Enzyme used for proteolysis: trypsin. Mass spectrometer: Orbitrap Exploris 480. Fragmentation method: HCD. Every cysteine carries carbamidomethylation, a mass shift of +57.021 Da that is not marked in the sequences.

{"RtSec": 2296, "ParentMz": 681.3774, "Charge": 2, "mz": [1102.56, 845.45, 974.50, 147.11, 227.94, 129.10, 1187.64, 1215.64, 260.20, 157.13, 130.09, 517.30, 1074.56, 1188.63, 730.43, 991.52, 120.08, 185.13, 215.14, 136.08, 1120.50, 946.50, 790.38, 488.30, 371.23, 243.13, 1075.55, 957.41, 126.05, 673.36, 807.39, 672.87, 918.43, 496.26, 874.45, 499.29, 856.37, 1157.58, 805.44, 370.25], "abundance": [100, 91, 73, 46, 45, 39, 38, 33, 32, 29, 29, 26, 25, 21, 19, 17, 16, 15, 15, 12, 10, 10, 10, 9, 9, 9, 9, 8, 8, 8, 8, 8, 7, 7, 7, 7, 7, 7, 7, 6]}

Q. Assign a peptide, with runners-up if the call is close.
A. {"AIFRIEDEQLK": 0.99}

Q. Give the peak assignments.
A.
| m/z | ion |
|---|---|
| 147.11 | y1 |
| 260.20 | y2 |
| 517.30 | y4 |
| 874.45 | y7 |
| 185.13 | b2 |
| 488.30 | b4 |
| 730.43 | b6 |
| 845.45 | b7 |
| 974.50 | b8 |
| 1102.56 | b9 |
| 1215.64 | b10 |
| 129.10 | y1-H2O |
| 130.09 | y1-NH3 |
| 370.25 | y3-H2O |
| 371.23 | y3-NH3 |
| 499.29 | y4-H2O |
| 157.13 | a2 |
| 946.50 | a8 |
| 1074.56 | a9 |
| 1187.64 | a10 |
| 672.87 | precursor-NH3^2 |
| 215.14 | int. IE-CO |
| 243.13 | int. IE |
| 120.08 | Imm-F |
| 673.36 | precursor-NH3^2 isotope |

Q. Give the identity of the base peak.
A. You are looking at b9 at m/z 1102.56, which corresponds to the first 9 residues (AIFRIEDEQ), charge 1+.

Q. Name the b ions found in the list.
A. b2, b4, b6, b7, b8, b9 and b10.

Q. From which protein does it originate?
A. Copper chaperone for superoxide dismutase (CCS, G5BWZ0, Heterocephalus glaber), residues 179 to 189.